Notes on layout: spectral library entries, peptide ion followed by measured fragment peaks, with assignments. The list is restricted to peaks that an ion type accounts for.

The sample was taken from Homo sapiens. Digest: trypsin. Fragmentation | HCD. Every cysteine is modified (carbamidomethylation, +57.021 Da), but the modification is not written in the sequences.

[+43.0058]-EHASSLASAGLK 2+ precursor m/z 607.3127
```
Masse 84.045 Int. 29 E-18 immonium
Masse 84.081 Int. 141 K-17 immonium
Masse 86.097 Int. 227 L/I immonium
Masse 102.055 Int. 25 E immonium
Masse 110.072 Int. 597 H immonium
Masse 129.103 Int. 215 y(1)-18
Masse 130.087 Int. 163 y(1)-17
Masse 143.118 Int. 33 internal GL-28
Masse 147.113 Int. 254 y(1)
Masse 171.112 Int. 29 internal GL
Masse 173.129 Int. 67 internal SL-28
Masse 181.109 Int. 31 internal HA-28
Masse 201.124 Int. 26 internal SL
Masse 209.103 Int. 189 internal HA
Masse 260.196 Int. 87 y(2)
Masse 292.106 Int. 22 b(2)-18
Masse 296.136 Int. 17 internal HAS
Masse 310.114 Int. 666 b(2)
Masse 317.219 Int. 183 y(3)
Masse 353.158 Int. 64 a(3)
Masse 381.151 Int. 279 b(3)
Masse 388.255 Int. 100 y(4)
Masse 440.200 Int. 18 b(9)-18^2+
Masse 468.188 Int. 100 b(4)
Masse 475.288 Int. 125 y(5)
Masse 512.283 Int. 71 y(11)-18^2+
Masse 521.288 Int. 706 y(11)^2+
Masse 537.206 Int. 64 b(5)-18
Masse 546.324 Int. 147 y(6)
Masse 598.305 Int. 61 prec-18^2+
Masse 598.797 Int. 168 prec-17^2+
Masse 650.292 Int. 74 b(6)-18
Masse 659.410 Int. 148 y(7)
Masse 739.337 Int. 92 b(7)
Masse 746.440 Int. 285 y(8)
Masse 808.364 Int. 34 b(8)-18
Masse 815.460 Int. 33 y(9)-18
Masse 826.371 Int. 29 b(8)
Masse 833.472 Int. 999 y(9)
Masse 904.510 Int. 939 y(10)
```
Estimated probability: 99%

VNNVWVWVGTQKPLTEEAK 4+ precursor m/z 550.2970
```
Masse 129.103 Int. 240 y(1)-18
Masse 130.087 Int. 46 y(1)-17
Masse 147.113 Int. 113 y(1)
Masse 157.097 Int. 45 internal VG
Masse 159.092 Int. 999 W immonium
Masse 186.125 Int. 73 a(2)
Masse 196.111 Int. 19 b(2)-18
Masse 200.139 Int. 34 y(2)-18
Masse 212.102 Int. 20 internal TQ-18
Masse 214.119 Int. 141 b(2)
Masse 218.150 Int. 230 y(2)
Masse 229.093 Int. 103 internal NN
Masse 230.114 Int. 98 internal TQ
Masse 257.160 Int. 51 internal QK
Masse 258.161 Int. 317 internal VW-28
Masse 286.155 Int. 244 internal VW
Masse 311.135 Int. 47 b(3)-17
Masse 328.162 Int. 327 b(3)
Masse 347.193 Int. 55 y(3)
Masse 382.208 Int. 57 y(10)^3+
Masse 385.221 Int. 54 internal VWV
Masse 394.213 Int. 48 y(7)^2+
Masse 399.237 Int. 100 a(4)
Masse 410.204 Int. 47 b(4)-17
Masse 427.230 Int. 211 b(4)
Masse 458.259 Int. 39 y(8)^2+
Masse 476.236 Int. 43 y(4)
Masse 499.268 Int. 32 internal NVWV
Masse 513.285 Int. 39 y(9)-18^2+
Masse 513.779 Int. 70 y(9)-17^2+
Masse 522.293 Int. 19 y(9)^2+
Masse 570.274 Int. 63 internal PLTEE
Masse 572.815 Int. 106 y(10)^2+
Masse 577.281 Int. 97 y(5)
Masse 585.319 Int. 64 a(5)
Masse 592.320 Int. 394 y(11)-18^2+
Masse 596.283 Int. 205 b(5)-17
Masse 601.326 Int. 921 y(11)^2+
Masse 613.310 Int. 336 b(5)
Masse 641.316 Int. 45 internal PLTEEA
Masse 641.855 Int. 118 y(12)-18^2+
Masse 650.859 Int. 471 y(12)^2+
Masse 684.387 Int. 33 a(6)
Masse 695.352 Int. 199 b(6)-17
Masse 712.377 Int. 244 b(6)
Masse 734.897 Int. 48 y(13)-18^2+
Masse 735.389 Int. 85 y(13)-17^2+
Masse 743.898 Int. 329 y(13)^2+
Masse 787.419 Int. 883 y(7)
Masse 793.431 Int. 45 y(14)^2+
Masse 793.935 Int. 79 y(14)^2+ iso1
Masse 881.434 Int. 66 b(7)-17
Masse 898.458 Int. 107 b(7)
Masse 915.512 Int. 141 y(8)
Masse 1043.572 Int. 35 y(9)
Masse 1201.646 Int. 114 y(11)
```
Estimated probability: 99%